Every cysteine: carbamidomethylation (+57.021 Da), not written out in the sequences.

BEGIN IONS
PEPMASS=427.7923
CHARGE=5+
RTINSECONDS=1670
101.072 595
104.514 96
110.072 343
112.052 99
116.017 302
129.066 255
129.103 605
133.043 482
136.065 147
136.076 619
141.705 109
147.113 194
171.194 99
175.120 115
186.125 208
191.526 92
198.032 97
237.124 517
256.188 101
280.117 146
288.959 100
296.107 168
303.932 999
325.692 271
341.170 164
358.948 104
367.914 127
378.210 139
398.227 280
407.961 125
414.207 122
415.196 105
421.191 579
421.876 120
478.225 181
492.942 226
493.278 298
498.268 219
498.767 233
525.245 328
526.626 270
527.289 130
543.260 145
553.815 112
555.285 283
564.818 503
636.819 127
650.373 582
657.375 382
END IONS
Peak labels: 175.120 = y1 +R | 650.373 = y6 | 325.692 = y6^2 | 498.268 = y9^2 +CGK | 555.285 = y10^2 +N | 636.819 = y11^2 +Y | 478.225 = y12^3 +C | 415.196 = b3 +ERE | 543.260 = b4 +Q | 525.245 = b4-H2O | 101.072 = immonium Q | 110.072 = immonium H | 133.043 = immonium C(cam) | 136.076 = immonium Y | 498.767 = y9^2 M+1
Ranked matches:
#1 EREQCCYNCGKPGHLAR (prob. 0.99)
Modifications: only the fixed ones
Protein: CCHC-type zinc finger nucleic acid binding protein (Cnbp, P53996)
Location: 94-110
Organism: Mus musculus
Observed mass: 2133.925 Da
Order not fixed by the main ion series: E1-E3, C9-K11, P12-A16

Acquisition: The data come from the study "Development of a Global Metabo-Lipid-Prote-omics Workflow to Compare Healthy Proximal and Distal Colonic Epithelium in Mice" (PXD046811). Sample organism: Mus musculus. Experimental condition: genotype: wild type; health: healthy. Proteins were proteolysed with trypsin. MS instrument: Q Exactive HF-X | fragmentation: HCD.